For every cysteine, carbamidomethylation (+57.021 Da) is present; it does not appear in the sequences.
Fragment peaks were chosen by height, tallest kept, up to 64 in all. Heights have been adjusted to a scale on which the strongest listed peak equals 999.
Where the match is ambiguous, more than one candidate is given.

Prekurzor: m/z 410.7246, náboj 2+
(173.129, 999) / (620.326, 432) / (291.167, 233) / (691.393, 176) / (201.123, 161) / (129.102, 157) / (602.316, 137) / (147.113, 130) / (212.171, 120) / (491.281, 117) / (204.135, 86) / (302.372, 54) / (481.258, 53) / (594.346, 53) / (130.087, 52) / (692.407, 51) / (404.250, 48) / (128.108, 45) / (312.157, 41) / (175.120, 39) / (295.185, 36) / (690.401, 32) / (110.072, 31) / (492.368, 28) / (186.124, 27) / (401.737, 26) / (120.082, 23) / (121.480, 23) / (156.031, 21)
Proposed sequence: SIESISGK, firm, 99%
Formula: C34H61N9O14
Calculated mass: 819.4338 Da
Mass error: +1.0 ppm
Matched intensity: 76%
From protein: UPF0744 protein YSC83 (YSC83, P32792)
Residues: 38-45
Organism: Saccharomyces cerevisiae
Observed mass: 819.435 Da
Fragment annotation:
ion	m/z
y1-18	129.102
y1-17	130.087
y1	147.113
a2	173.129
y2-18	186.124
b2	201.123
y2	204.135
y3	291.167
b3-18	312.157
y4	404.250
y5	491.281
y6-18	602.316
y6	620.326

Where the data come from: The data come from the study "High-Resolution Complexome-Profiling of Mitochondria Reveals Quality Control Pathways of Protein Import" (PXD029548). The sample material stems from Saccharomyces cerevisiae. Sample conditions: material: isolated mitochondria; extract: digitonin-solubilised protein complexes, blue native gel slice; fraction: gel slice 113. Digestion was done with trypsin. The instrument in this experiment was Orbitrap Exploris 480.